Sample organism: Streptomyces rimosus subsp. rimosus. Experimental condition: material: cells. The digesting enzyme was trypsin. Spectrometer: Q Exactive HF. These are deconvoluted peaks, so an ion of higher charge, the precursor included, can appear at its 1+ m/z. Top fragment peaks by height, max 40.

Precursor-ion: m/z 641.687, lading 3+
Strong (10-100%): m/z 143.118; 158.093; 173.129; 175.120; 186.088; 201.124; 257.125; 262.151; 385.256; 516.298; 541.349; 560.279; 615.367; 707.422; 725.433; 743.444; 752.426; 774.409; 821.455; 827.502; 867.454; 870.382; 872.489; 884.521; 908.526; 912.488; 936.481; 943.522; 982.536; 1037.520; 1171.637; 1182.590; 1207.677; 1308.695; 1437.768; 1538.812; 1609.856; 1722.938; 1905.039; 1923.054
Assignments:
y1 +R 175.120
y3 +PL 385.256
y4 +M 516.298
y5 +V 615.367
y6 +H 752.426
y7 +D 867.454
b5 541.349
b7 +TT 743.444
b8 +E 872.489
b9 +A 943.522
b11 +ID 1171.637
b12 +H 1308.695
b14 +VM 1538.812
y1-NH3 158.093
b7-H2O 725.433
p 1923.054
int(VT-CO) 173.129
int(VT) 201.124
Peptide matches:
1) RVTLATTEAIDHVMPLR - near certain, 99%
Modified residues: none; Calculated monoisotopic mass: 1922.0408 Da; Explained intensity: 62%; Bond coverage: 10 of 16; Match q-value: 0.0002; Observed mass: 1922.039 Da; Residues the ladder does not order: R1-A5, P15-L16